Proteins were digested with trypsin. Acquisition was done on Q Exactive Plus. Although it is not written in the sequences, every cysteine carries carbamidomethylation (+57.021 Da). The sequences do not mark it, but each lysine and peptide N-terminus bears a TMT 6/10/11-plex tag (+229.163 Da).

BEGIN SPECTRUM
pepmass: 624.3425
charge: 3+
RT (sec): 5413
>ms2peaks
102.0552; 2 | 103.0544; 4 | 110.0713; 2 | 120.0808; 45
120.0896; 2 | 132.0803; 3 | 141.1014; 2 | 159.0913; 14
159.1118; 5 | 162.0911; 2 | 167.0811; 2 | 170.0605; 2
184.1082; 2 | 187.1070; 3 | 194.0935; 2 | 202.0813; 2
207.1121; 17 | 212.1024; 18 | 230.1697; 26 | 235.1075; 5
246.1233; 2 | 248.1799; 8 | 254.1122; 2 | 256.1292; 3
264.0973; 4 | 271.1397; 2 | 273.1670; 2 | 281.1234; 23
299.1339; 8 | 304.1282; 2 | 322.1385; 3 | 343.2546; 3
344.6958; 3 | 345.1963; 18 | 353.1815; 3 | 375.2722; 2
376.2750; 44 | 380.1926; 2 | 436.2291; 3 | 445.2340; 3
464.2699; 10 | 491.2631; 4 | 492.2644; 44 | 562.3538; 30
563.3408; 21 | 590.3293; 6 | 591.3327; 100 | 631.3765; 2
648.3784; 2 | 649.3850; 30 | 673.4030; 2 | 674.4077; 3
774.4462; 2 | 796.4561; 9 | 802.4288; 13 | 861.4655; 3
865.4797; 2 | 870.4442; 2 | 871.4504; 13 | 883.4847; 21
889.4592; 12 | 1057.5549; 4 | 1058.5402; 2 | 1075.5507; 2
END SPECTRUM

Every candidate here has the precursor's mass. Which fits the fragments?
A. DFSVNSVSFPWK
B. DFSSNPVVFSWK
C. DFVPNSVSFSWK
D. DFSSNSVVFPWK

Candidate C. Counting the matched b and y ions gives 4 for A, 7 for B, 11 for C and 4 for D.

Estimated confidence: near certain
Peaks accounted for: imm(F) = 120.0808, imm(W) = 159.0913, internal-SV-CO = 159.1118, internal-PN-CO = 184.1082, internal-SV = 187.1070, internal-NS = 202.0813, internal-SF-CO = 207.1121, internal-PN = 212.1024, intact tag = 230.1697, internal-SF = 235.1075, y2-NH3²⁺ = 273.1670, internal-PNS-H2O = 281.1234, internal-PNS = 299.1339, internal-SFS-H2O = 304.1282, internal-SFS = 322.1385, b1 = 345.1963, y1 = 376.2750, a2 = 464.2699, b2 = 492.2644, y2 = 562.3538, a3 = 563.3408, b3 = 591.3327, y3-H2O = 631.3765, y3 = 649.3850, y4 = 796.4561, b5 = 802.4288, a6 = 861.4655, y5-H2O = 865.4797, b6-H2O = 871.4504, y5 = 883.4847, b6 = 889.4592, b8-H2O = 1057.5549, b8-NH3 = 1058.5402, b8 = 1075.5507